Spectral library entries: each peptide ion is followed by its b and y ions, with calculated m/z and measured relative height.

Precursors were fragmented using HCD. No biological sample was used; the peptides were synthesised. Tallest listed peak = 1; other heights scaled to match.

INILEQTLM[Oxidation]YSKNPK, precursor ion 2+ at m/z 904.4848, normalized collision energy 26
-----
228.13 [1.00] "b2+"
244.17 [0.91] "y2+"
341.22 [0.92] "b3+"
358.21 [0.57] "y3+"
573.34 [0.15] "y5+"
583.34 [0.14] "b5+"
677.84 [0.16] "y11++"
734.38 [0.19] "y12++"
790.92 [0.23] "y13++"
812.45 [0.17] "b7+"
883.43 [0.60] "y7+"
1097.57 [0.26] "y9+"
1225.62 [0.49] "y10+"
1354.67 [0.26] "y11+"
-----

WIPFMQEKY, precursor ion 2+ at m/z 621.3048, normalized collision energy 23
-----
182.08 [0.01] "y1+"
284.14 [0.01] "y4++"
300.17 [0.34] "b2+"
310.18 [0.01] "y2+"
397.22 [0.01] "b3+"
439.22 [0.01] "y3+"
471.72 [0.57] "y7++"
528.27 [0.01] "y8++"
530.77 [0.01] "b8++"
544.29 [0.01] "b4+"
567.28 [0.01] "y4+"
675.33 [0.01] "b5+"
698.32 [0.02] "y5+"
803.39 [0.01] "b6+"
845.39 [0.02] "y6+"
932.43 [0.01] "b7+"
942.44 [1.00] "y7+"
1055.52 [0.01] "y8+"
1060.53 [0.01] "b8+"
-----

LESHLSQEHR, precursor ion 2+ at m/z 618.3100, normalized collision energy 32
-----
175.12 [0.70] "y1+"
243.13 [0.30] "b2+"
312.18 [0.28] "y2+"
453.73 [0.40] "y7++"
467.22 [0.14] "b4+"
497.25 [0.73] "y8++"
580.31 [0.17] "b5+"
656.31 [1.00] "y5+"
769.40 [0.87] "y6+"
906.45 [0.12] "y7+"
993.49 [0.36] "y8+"
-----